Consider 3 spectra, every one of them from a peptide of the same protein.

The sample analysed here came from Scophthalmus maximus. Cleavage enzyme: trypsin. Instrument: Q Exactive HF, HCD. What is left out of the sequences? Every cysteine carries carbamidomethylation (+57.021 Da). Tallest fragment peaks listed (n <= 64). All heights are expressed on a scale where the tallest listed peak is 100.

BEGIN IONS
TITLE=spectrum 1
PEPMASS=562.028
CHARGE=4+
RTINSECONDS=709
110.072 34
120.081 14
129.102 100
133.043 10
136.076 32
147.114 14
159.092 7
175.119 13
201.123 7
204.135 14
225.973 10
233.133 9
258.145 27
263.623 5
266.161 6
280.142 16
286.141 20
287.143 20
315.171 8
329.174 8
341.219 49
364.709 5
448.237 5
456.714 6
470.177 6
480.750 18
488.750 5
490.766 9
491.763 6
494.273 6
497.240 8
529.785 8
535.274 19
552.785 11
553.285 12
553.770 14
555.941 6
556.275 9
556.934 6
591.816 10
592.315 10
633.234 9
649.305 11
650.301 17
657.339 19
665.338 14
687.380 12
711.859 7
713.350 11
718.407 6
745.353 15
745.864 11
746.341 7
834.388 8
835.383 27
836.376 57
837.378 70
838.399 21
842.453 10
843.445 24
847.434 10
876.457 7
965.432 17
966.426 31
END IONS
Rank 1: KHDIYVCM(ox)ISSAHNVAAQGK
ID confidence: 0.99
Next best: none found
Annotated peaks: {"y_1": 147.114, "y_2": 204.135, "y_7": 687.380, "y_9^2": 448.237, "y_10^2": 491.763, "y_11^2": 535.274, "y_12^2": 591.816, "y_13^2": 665.338, "y_14^2": 745.353, "y_14^3": 497.240, "b_2": 266.161, "b_4": 494.273, "b_5": 657.339, "b_5^2": 329.174, "y_1-H2O": 129.102, "y_3-NH3": 315.171, "y_14-CH4SO^2": 713.350, "imm. H": 110.072, "imm. C(cam)": 133.043, "imm. Y": 136.076, "y_12^2+i": 592.315}

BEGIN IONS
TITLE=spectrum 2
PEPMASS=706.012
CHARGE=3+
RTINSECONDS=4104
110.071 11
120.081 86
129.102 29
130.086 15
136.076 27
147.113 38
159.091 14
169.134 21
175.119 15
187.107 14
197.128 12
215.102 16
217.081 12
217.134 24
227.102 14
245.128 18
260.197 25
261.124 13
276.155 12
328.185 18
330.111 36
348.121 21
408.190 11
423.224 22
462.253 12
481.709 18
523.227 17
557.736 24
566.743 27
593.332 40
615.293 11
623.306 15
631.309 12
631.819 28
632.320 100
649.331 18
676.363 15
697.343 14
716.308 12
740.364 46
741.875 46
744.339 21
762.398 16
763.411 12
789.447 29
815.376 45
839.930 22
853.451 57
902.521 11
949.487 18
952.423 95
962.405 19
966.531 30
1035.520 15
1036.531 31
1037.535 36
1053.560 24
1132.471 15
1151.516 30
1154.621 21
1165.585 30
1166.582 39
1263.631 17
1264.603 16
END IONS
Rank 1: VPSTETEAM(ox)TSLLM(ox)GLFEK
ID confidence: 0.99
Next best: none found
Annotated peaks: {"y_1": 147.113, "y_2": 276.155, "y_3": 423.224, "y_5": 593.332, "y_6": 740.364, "y_7": 853.451, "y_8": 966.531, "y_9": 1053.560, "y_10": 1154.621, "b_2": 197.128, "b_6": 615.293, "b_7": 744.339, "b_8": 815.376, "b_9": 962.405, "y_1-H2O": 129.102, "y_1-NH3": 130.086, "y_6-CH4SO": 676.363, "y_7-CH4SO": 789.447, "y_9-NH3": 1036.531, "b_11-H2O": 1132.471, "a_2": 169.134, "internal EAM(ox)-H2O": 330.111, "internal EAM(ox)": 348.121, "imm. F": 120.081, "y_9-NH3+i": 1037.535}

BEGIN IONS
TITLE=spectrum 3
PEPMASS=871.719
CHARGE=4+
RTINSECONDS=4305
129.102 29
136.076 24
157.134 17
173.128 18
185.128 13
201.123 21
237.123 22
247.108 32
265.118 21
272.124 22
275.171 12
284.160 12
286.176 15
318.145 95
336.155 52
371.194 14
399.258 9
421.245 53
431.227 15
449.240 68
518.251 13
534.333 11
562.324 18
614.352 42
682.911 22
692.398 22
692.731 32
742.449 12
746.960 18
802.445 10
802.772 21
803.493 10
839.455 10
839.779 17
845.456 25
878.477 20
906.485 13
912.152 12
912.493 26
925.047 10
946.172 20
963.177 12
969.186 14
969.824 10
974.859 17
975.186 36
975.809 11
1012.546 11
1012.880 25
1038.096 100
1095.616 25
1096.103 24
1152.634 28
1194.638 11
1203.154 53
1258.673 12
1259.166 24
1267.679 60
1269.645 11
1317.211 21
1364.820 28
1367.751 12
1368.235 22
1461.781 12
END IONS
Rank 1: YTAIISTTVETNDPENEIKPALDLLKPIEQK
ID confidence: 0.99
Next best: none found
Annotated peaks: {"y_2": 275.171, "y_5": 614.352, "y_6": 742.449, "y_12": 1364.820, "y_12^2": 682.911, "y_13^2": 746.960, "y_14^2": 803.493, "y_16^2": 925.047, "y_18^2": 1038.096, "y_18^3": 692.398, "y_19^2": 1095.616, "y_20^2": 1152.634, "y_21^2": 1203.154, "y_21^3": 802.445, "y_22^2": 1267.679, "y_22^3": 845.456, "y_23^2": 1317.211, "y_23^3": 878.477, "y_24^2": 1367.751, "y_24^3": 912.152, "y_26^2": 1461.781, "y_26^3": 974.859, "y_27^3": 1012.546, "b_2": 265.118, "b_3": 336.155, "b_4": 449.240, "b_5": 562.324, "y_1-H2O": 129.102, "y_21-NH3^2": 1194.638, "y_22-H2O^2": 1258.673, "y_22-NH3^2": 1259.166, "b_2-H2O": 247.108, "b_3-H2O": 318.145, "b_4-H2O": 431.227, "a_2": 237.123, "a_4": 421.245, "a_5": 534.333, "internal AI-CO": 157.134, "internal IS-CO": 173.128, "internal AI": 185.128, "internal IS": 201.123, "internal TAI": 286.176, "internal IEQ": 371.194, "internal TAII": 399.258, "imm. Y": 136.076, "y_18^3+i": 692.731, "y_24^3+i": 912.493, "y_26^3+i": 975.186, "y_27^3+i": 1012.880}

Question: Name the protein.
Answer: Rab GDP dissociation inhibitor (LOC118300425, A0A8D3C1X4).

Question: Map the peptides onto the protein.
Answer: VPSTETEAMTSLLMGLFEK (151-169), KHDIYVCMISSAHNVAAQGK (361-380), YTAIISTTVETNDPENEIKPALDLLKPIEQK (381-411).

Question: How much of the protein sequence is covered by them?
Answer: Sequence coverage: 70/479 residues, 15%.